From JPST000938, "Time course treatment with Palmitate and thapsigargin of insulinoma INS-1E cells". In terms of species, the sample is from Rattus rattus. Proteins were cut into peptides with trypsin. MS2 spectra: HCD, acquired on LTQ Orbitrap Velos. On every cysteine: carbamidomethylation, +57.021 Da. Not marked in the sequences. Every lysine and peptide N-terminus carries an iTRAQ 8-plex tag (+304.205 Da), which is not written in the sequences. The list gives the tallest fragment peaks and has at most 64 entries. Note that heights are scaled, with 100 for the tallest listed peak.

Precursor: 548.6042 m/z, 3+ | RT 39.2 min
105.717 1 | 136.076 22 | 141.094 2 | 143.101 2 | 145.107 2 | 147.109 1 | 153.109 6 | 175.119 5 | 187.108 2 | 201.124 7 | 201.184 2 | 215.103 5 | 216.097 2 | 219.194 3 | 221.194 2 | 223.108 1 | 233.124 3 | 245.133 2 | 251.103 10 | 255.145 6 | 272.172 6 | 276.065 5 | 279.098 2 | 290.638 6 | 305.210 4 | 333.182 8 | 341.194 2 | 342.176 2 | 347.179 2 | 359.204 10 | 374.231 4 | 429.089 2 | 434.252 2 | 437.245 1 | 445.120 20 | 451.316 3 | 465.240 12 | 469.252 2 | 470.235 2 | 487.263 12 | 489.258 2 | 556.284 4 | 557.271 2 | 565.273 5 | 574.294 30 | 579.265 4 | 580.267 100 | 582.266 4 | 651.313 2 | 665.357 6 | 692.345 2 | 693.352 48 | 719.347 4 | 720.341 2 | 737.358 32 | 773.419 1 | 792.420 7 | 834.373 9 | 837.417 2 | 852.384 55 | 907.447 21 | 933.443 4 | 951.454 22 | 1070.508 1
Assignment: CDIVDYSQSPR
Confidence: 99%
Modified residues: only the fixed ones
Formula: C62[13C]7H110N19[15N]O24S
Error: -1.2 ppm
Share of listed intensity explained: 82%
Backbone bonds with an ion: 10 of 10
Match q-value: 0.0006
Protein match: Very long chain fatty acid elongase 7 (Elovl7, D4ADY9)
Assignments:
580.267 → b2
852.384 → y7
693.352 → b3
737.358 → y6
574.294 → y5
136.076 → imm(Y)
951.454 → y8
907.447 → b5
465.240 → b1
487.263 → y4
359.204 → y3
251.103 → YS internal
834.373 → y7-H2O
792.420 → b4
255.145 → y2-NH3
272.172 → y2
665.357 → a3
215.103 → VD internal
175.119 → y1
719.347 → y6-H2O
933.443 → y8-H2O
305.210 → whole tag
556.284 → y5-H2O
470.235 → y4-NH3
342.176 → y3-NH3
341.194 → y3-H2O
469.252 → y4-H2O
720.341 → y6-H2O isotope
279.098 → DY internal
557.271 → y5-NH3
216.097 → SQ internal
187.108 → VD-CO internal
437.245 → a1
1070.508 → b6
223.108 → YS-CO internal